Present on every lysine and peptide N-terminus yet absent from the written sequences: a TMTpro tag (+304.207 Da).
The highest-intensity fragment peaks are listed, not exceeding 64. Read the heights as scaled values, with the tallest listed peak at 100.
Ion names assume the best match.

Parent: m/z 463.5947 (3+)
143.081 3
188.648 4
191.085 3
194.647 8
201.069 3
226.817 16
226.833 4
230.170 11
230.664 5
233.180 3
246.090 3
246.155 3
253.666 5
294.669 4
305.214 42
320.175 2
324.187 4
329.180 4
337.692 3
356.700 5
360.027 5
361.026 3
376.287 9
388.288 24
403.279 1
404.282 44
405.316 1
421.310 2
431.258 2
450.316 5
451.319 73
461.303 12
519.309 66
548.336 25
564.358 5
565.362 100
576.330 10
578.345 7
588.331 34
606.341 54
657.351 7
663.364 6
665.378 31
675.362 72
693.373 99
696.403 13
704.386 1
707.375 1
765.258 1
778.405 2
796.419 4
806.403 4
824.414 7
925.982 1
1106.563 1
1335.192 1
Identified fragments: y1 +K = 451.319; y2 +N = 565.362; y3 +M = 696.403; b1 +V = 404.282; b2 +D = 519.309; b3 +S = 606.341; b4 +S = 693.373; b5 +M = 824.414; y2-NH3 = 548.336; b3-H2O = 588.331; b4-H2O = 675.362; b5-H2O = 806.403; a1 = 376.287; a3 = 578.345; a4 = 665.378; a5 = 796.419; internal MN = 246.090; whole tag = 305.214
Candidate: VDSSMNK, 99%
Modified residues: only the fixed ones; Molecular formula: C46[13C]14H103N11[15N]4O19S; Calculated mass: 1387.7626 Da; Error: -0.3 ppm; Observed mass: 1387.762 Da

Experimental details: Proteolysis: trypsin. Data were collected on Orbitrap Fusion Lumos.